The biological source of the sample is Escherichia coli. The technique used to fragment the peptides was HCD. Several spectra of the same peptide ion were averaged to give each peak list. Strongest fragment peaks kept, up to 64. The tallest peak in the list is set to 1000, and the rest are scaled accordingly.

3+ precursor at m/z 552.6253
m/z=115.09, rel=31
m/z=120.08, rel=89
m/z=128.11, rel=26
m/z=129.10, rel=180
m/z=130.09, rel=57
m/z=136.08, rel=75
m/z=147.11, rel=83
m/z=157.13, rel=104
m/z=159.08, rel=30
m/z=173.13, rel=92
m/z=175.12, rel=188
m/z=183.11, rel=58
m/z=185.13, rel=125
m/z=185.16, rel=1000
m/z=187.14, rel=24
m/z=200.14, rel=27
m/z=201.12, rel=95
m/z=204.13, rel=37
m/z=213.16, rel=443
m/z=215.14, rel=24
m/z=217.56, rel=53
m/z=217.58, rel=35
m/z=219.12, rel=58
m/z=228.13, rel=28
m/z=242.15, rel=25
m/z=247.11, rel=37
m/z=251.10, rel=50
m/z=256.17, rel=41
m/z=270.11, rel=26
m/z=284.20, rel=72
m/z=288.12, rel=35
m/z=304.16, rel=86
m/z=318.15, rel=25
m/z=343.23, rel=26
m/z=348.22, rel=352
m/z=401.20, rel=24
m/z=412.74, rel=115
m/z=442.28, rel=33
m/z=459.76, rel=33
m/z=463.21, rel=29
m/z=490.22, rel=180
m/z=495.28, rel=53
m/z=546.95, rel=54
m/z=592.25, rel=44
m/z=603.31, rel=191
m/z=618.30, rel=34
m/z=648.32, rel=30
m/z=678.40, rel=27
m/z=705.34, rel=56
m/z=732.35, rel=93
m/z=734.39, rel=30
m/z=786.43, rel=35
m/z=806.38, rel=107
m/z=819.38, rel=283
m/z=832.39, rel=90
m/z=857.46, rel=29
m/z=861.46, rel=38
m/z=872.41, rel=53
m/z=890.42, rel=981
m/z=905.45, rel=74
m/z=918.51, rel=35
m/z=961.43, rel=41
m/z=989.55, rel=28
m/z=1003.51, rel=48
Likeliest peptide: RFNAEVDEPRPGLR
Est. probability: 0.90
Monoisotopic mass: 1654.8540 Da
Intensity explained: 15%
Protein: 3-mercaptopyruvate sulfurtransferase (sseA, P31142)
Position in protein: 179-192
Organism: Escherichia coli
Order not shown by the fragments: R1-E5, V6-D7, P9-R10, P11-L13
Fragment annotation: [(348.22, "y_6²⁺"), (175.12, "y_1"), (412.74, "y_7²⁺"), (832.39, "b_7"), (120.08, "Imm-F"), (546.95, "prec-NH3³⁺"), (961.43, "b_8"), (618.30, "b_5"), (442.28, "y_4"), (678.40, "y_6-NH3")]